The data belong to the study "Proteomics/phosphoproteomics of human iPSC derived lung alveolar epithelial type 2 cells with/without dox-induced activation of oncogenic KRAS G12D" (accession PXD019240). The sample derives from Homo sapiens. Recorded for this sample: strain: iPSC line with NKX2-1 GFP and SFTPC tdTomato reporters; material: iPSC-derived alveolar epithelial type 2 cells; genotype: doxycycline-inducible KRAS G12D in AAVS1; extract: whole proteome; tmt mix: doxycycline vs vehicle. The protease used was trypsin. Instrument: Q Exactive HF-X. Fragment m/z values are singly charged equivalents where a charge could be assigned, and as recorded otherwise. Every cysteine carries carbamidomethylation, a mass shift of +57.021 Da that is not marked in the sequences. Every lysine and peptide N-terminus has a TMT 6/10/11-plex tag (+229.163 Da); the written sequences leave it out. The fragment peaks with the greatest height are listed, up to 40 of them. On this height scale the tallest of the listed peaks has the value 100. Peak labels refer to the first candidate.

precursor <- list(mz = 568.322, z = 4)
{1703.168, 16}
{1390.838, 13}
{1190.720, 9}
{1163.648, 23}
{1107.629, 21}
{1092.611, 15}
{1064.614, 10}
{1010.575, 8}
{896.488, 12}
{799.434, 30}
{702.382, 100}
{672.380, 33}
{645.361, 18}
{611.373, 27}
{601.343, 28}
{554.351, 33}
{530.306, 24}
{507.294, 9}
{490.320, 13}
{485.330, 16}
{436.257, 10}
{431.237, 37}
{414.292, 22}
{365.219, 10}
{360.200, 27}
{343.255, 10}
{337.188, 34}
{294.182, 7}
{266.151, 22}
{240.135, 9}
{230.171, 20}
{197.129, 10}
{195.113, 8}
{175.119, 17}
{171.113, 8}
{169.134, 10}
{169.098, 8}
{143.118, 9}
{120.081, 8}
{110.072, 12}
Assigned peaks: 175.119 [y1]; 360.200 [y4]; 431.237 [y5]; 530.306 [y6]; 601.343 [y7]; 672.380 [y8]; 1010.575 [y12]; 1107.629 [y13]; 343.255 [b1]; 414.292 [b2]; 485.330 [b3]; 645.361 [b4]; 702.382 [b5]; 799.434 [b6]; 896.488 [b7]; 1092.611 [b9]; 1163.648 [b10]; 1064.614 [a9]; 143.118 [VA-CO internal]; 169.098 [AP internal]; 169.134 [PV-CO internal]; 171.113 [VA internal]; 195.113 [PP internal]; 197.129 [PV internal]; 240.135 [PAA internal]; 266.151 [APP internal]; 294.182 [PPV internal]; 337.188 [APPA internal]; 365.219 [PPVA internal]; 436.257 [PPAAV internal]; 507.294 [PPAAVA internal]; 230.171 [cleaved tag]
Shortlist:
* LAACGPPPVAPPAAVAAVAGGAR, high, 99%
Intensity explained: 83%
Backbone bonds with an ion: 16 of 22
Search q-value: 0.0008
From protein: Insulin-like growth factor-binding protein 2 (IGFBP2, P18065)
Protein positions: 50-72
Order not fixed by the main ion series: P8-V9, P12-V15, G20-A22